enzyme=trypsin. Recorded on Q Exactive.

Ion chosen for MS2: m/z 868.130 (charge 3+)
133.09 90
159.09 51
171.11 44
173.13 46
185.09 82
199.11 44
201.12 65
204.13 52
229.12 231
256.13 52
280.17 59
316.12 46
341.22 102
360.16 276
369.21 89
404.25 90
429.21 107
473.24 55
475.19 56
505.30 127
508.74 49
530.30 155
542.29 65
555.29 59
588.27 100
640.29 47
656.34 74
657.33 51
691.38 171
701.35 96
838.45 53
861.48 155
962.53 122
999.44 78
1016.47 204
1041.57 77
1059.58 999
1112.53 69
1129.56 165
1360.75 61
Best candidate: LDMLDLSNNLLTTVPTGLWTSLGK
Match confidence: 0.99
Mods: none; Molecular formula: C116H192N28O37S; Calculated mass: 2601.3724 Da; Explained intensity: 88%; Backbone bonds with an ion: 15 of 23
Marked peaks: 204.13 (y2 +GK) | 404.25 (y4 +SL) | 505.30 (y5 +T) | 691.38 (y6 +W) | 861.48 (y8 +GL) | 962.53 (y9 +T) | 1059.58 (y10 +P) | 530.30 (y10^2) | 1360.75 (y13 +TTV) | 229.12 (b2 +LD) | 360.16 (b3 +M) | 473.24 (b4 +L) | 588.27 (b5 +D) | 701.35 (b6 +L) | 1016.47 (b9 +SNN) | 1129.56 (b10 +L) | 1041.57 (y10-H2O) | 999.44 (b9-NH3) | 1112.53 (b10-NH3) | 201.12 (a2) | 171.11 (internal-GL) | 199.11 (internal-PT) | 256.13 (internal-PTG) | 316.12 (internal-SNN) | 341.22 (internal-NLL) | 369.21 (internal-PTGL) | 429.21 (internal-LSNN) | 475.19 (internal-DMLD) | 555.29 (internal-PTGLW) | 656.34 (internal-PTGLWT) | 159.09 (immonium W)